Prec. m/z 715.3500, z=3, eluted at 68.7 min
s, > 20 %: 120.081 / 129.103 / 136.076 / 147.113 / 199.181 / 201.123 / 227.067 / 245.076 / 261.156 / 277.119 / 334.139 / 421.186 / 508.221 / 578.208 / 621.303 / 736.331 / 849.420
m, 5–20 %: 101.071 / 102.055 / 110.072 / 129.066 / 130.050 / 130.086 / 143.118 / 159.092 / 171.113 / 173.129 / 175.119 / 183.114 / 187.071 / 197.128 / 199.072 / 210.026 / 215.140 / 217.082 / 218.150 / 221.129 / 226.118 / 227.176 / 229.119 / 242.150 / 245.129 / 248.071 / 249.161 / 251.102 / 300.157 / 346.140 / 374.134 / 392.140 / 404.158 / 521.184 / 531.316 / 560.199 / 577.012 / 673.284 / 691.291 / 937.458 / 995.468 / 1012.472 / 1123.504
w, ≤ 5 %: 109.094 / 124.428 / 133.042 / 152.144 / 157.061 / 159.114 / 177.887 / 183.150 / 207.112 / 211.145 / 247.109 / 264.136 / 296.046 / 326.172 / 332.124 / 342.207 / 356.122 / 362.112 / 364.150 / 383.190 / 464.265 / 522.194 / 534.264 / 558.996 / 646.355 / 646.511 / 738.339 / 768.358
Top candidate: (+42.01)-DSFEGLLSLQYLDLSC(+57.02)NK
Reliability: fairly high, 90%
Other contenders: n/a
PTMs: acetylation on the N-terminus and carbamidomethylation on C16 | Molecular formula: C94H146N22O33S | Explained intensity: 78% | Backbone bonds with an ion: 13 of 17 | Precursor neutral mass: 2143.028 Da | Stretches of unproven order: D1-S2, L7-Q10
Labelled peaks: immonium F at 120.081, immonium Y at 136.076, y6 at 736.331, y4 at 508.221, y1-H2O at 129.103, b2-H2O at 227.067, int(LS) at 201.123, b2 at 245.076, b5 at 578.208, y1 at 147.113, y3 at 421.186, int(FE) at 277.119, int(LL-CO) at 199.181, y2 at 261.156, int(FEG) at 334.139, y5 at 621.303, y7 at 849.420, int(LQ) at 242.150, y8 at 1012.472, a2 at 217.082, b3-H2O at 374.134, int(LS-CO) at 173.129, immonium E at 102.055, b5-H2O at 560.199, int(LD) at 229.119, immonium Q at 101.071, int(LL) at 227.176, a1 at 130.050, y1-NH3 at 130.086, int(EG) at 187.071, int(LS-H2O) at 183.114, b6 at 691.291, b4 at 521.184, int(GL-CO) at 143.118, int(GL) at 171.113, int(EGL) at 300.157, b3 at 392.140, b6-H2O at 673.284, y9-NH3 at 1123.504, int(SC(+57.02)) at 248.071, y3-NH3 at 404.158, a3 at 364.150, int(SC(+57.02)N) at 362.112, immonium C(cam) at 133.042

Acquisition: Sample species: Homo sapiens. Experimental condition: material: ejaculated spermatozoa. Peptides were generated by digestion with trypsin. Acquired with HCD fragmentation.